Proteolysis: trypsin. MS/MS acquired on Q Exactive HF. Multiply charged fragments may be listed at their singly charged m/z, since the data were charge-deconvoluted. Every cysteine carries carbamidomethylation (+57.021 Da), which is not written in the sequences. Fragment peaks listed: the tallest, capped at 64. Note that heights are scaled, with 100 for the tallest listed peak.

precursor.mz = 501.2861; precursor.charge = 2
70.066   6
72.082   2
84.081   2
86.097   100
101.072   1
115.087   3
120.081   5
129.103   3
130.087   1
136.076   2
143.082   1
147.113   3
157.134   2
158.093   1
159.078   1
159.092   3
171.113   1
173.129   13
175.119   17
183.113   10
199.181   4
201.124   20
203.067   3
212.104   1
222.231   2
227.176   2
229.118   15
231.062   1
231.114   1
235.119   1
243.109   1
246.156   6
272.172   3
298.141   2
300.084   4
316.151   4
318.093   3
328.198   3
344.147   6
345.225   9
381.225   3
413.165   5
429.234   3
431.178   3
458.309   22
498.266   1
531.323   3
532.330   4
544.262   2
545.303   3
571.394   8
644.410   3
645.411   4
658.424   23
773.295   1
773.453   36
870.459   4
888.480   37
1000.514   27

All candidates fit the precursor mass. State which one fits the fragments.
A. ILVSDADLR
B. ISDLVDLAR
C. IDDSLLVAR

C

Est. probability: 99%
Assigned peaks:
y1: 175.119
y2: 246.156
y3: 345.225
y4: 458.309
y5: 571.394
y6: 658.424
y7: 773.453
y8: 888.480
b2: 229.118
b3: 344.147
b4: 431.178
b5: 544.262
y1-NH3: 158.093
y3-NH3: 328.198
b4-H2O: 413.165
a2: 201.124
a3: 316.151
internal VA: 171.113
internal LL-CO: 199.181
internal DS: 203.067
internal LL: 227.176
internal DD: 231.062
internal DDS-H2O: 300.084
internal DDS: 318.093
internal DSLL: 429.234
immonium V: 72.082
immonium L/I: 86.097